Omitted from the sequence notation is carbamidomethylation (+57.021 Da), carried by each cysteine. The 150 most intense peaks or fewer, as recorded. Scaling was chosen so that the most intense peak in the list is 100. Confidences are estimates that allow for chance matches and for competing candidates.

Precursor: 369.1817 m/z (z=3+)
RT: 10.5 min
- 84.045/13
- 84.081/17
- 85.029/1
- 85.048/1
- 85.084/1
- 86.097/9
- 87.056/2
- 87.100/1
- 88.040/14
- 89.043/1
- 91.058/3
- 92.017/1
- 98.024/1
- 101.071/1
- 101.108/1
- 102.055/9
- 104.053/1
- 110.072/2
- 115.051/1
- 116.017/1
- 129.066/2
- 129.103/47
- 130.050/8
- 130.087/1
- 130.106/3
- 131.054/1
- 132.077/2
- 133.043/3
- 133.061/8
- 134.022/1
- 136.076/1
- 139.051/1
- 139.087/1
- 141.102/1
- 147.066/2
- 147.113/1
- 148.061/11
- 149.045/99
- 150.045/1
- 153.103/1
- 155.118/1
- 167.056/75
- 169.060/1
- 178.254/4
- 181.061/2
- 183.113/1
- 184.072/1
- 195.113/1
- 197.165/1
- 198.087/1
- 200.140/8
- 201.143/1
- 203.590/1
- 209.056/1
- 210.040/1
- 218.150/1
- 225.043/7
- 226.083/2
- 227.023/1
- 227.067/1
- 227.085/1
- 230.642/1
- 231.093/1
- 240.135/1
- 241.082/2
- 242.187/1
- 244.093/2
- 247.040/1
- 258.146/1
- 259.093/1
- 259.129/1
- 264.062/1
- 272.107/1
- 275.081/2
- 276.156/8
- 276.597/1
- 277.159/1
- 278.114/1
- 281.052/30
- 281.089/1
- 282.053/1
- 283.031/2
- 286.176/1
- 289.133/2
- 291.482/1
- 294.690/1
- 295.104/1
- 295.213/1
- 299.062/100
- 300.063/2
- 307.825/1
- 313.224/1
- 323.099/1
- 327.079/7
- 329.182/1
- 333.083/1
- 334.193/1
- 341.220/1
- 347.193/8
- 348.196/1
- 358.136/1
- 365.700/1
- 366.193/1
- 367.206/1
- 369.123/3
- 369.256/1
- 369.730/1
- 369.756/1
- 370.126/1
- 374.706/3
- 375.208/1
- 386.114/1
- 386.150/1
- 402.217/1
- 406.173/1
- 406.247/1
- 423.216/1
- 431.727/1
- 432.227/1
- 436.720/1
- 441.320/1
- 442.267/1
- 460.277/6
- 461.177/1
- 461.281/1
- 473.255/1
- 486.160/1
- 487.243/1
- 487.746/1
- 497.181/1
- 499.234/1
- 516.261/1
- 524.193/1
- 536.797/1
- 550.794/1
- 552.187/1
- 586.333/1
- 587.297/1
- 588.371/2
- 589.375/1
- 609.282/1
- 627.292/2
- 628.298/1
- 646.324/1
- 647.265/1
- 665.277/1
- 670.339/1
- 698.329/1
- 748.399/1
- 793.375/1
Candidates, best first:
1. DQNCKLAKE, probability 90%
Modifications: only the fixed ones | Elemental formula: C44H76N14O17S | Precursor mass error: -0.1 ppm | Share of listed intensity explained: 23% | Cleavages seen: 7 of 8 | Protein: Myosin-9 (MYH9, P35579) | Location: 985-993 | Organism: Homo sapiens | Observed mass: 1104.523 Da | Residues the ladder does not order: D1-Q2
Fragment ions:
y1 148.061
y2 276.156
y3 347.193
y4 460.277
y4^2 230.642
y5 588.371
y5^2 294.690
y6 748.399
y6^2 374.706
y7^2 431.727
b2 244.093
b3 358.136
y1-18 130.050
y2-18 258.146
y2-17 259.129
y3-18 329.182
y4-18 442.267
y5-17^2 286.176
y6-18^2 365.700
y6-17^2 366.193
y7-17^2 423.216
y8-17^2 487.243
b2-18 226.083
b2-17 227.067
a1 88.040
imm(E-18) 84.045
imm(K-17) 84.081
imm(L/I) 86.097
imm(N) 87.056
imm(Q) 101.071
imm(K) 101.108
imm(E) 102.055
imm(C(cam)) 133.043
imm(E-18) iso1 85.048
imm(K-17) iso1 85.084
imm(L/I) iso1 87.100
a1 iso1 89.043
y1-18 iso1 131.054
b2-18 iso1 227.085
y2 iso1 277.159
y3 iso1 348.196
y6^2 iso1 375.208
y7^2 iso1 432.227
y4 iso1 461.281
y8-17^2 iso1 487.746
y5 iso1 589.375

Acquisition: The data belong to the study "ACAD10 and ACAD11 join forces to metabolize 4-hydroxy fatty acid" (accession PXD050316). Sample origin: Homo sapiens. Experimental condition: material: cell lysate affinity pull-down; extract: anti-HA pull-down. The digestion used Glu-C. MS instrument: Orbitrap Fusion Lumos | fragmentation: HCD.